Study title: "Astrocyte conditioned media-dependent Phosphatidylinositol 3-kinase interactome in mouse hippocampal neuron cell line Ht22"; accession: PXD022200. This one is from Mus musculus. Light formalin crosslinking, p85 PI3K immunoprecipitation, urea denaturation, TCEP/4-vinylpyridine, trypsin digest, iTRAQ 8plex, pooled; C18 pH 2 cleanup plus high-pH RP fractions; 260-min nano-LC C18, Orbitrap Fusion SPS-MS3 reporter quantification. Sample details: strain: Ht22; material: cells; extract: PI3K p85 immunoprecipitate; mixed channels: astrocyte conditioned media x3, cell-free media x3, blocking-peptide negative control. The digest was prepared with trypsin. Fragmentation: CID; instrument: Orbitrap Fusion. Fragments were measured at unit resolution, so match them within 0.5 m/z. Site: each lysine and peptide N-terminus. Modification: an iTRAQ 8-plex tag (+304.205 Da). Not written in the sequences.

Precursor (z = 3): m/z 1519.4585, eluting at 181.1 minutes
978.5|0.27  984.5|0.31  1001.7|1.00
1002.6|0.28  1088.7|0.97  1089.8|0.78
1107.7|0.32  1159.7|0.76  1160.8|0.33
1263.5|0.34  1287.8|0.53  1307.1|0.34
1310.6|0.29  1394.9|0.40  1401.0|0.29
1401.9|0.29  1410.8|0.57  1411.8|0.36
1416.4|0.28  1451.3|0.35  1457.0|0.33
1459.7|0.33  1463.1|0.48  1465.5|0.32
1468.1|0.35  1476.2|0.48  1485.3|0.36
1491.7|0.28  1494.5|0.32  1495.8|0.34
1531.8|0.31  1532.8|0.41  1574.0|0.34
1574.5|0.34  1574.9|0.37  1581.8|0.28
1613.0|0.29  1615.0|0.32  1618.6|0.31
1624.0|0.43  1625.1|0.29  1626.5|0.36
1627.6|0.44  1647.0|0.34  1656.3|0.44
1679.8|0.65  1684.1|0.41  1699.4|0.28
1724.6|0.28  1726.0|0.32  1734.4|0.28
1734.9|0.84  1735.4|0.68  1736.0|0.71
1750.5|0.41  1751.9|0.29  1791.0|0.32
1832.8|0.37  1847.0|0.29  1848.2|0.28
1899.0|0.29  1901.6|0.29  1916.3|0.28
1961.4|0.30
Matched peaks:
y6: 1001.7
y7 +S: 1088.7
y8 +A: 1159.7
y9 +Q: 1287.8
y10 +L: 1401.0
y12 +LT: 1615.0
y27²⁺: 1574.0
b7: 978.5
b8 +E: 1107.7
b11 +N[Deamidated]ST: 1410.8
b14 +PGD: 1679.8
b30²⁺: 1699.4
b31²⁺ +A: 1734.9
b29-H2O²⁺: 1626.5
y6 isotope: 1002.6
y7 isotope: 1089.8
y8 isotope: 1160.8
y10 isotope: 1401.9
b11 isotope: 1411.8
Interpretation: SLLSTGDEN[Deamidated]STPGDAFGEMVTSPLTQ[Deamidated]LTLQASPLQIVK
Probability correct: 0.40
Next best: SLLSTGDEN[Deamidated]STPGDAFGEMVTSPLTQLTLQASPLQIVK isolated at M+1, probability 0.25; SLLSTGDENSTPGDAFGEMVTSPLTQ[Deamidated]LTLQASPLQIVK isolated at M+1, probability 0.05
Deamidation and a 13C precursor both add about 1 Da.